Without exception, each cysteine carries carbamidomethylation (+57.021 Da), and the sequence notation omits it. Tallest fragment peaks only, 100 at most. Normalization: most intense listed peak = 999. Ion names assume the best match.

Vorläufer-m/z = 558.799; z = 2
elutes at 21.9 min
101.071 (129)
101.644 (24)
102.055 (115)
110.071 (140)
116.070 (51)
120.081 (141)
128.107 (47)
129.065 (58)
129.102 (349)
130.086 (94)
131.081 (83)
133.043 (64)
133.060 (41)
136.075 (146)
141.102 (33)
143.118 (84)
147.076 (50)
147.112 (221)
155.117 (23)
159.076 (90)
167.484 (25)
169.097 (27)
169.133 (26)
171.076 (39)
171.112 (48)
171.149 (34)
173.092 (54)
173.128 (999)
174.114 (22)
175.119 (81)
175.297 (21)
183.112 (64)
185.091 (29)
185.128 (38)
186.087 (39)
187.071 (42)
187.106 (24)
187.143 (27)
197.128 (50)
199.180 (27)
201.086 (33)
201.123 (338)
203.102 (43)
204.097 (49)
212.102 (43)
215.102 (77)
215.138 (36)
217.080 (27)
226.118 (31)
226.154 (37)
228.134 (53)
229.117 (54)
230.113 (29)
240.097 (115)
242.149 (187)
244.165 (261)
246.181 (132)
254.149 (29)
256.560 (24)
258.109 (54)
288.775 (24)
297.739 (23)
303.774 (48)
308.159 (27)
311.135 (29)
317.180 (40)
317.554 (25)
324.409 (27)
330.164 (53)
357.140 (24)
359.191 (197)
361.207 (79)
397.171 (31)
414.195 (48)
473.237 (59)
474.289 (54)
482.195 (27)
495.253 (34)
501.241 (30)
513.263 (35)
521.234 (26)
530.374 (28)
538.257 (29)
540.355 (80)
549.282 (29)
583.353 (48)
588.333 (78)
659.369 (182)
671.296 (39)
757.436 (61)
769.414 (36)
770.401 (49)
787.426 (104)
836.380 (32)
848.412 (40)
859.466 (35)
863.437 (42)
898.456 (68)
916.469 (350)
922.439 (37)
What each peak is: [(147.112, "y1"), (246.181, "y2"), (361.207, "y3"), (474.289, "y4"), (588.333, "y5"), (659.369, "y6"), (787.426, "y7"), (916.469, "y8"), (201.123, "b2"), (330.164, "b3"), (129.102, "y1-H2O"), (130.086, "y1-NH3"), (769.414, "y7-H2O"), (770.401, "y7-NH3"), (898.456, "y8-H2O"), (183.112, "b2-H2O"), (173.128, "a2"), (414.195, "int ANLD"), (101.071, "immonium Q"), (102.055, "immonium E")]
Ranked matches:
  TVEQANLDVK, probability 0.99
Modifications: none
Molecular formula: C47H81N13O18
Monoisotopic mass: 1115.5823 Da
Matched intensity: 46%
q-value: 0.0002
Precursor neutral mass: 1115.583 Da

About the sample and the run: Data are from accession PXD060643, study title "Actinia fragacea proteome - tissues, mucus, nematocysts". The analysed material came from Actinia fragacea. Sample conditions: extract: SDT buffer protein extract, trypsin digest. The proteins were cleaved with trypsin. Measured on Q Exactive HF.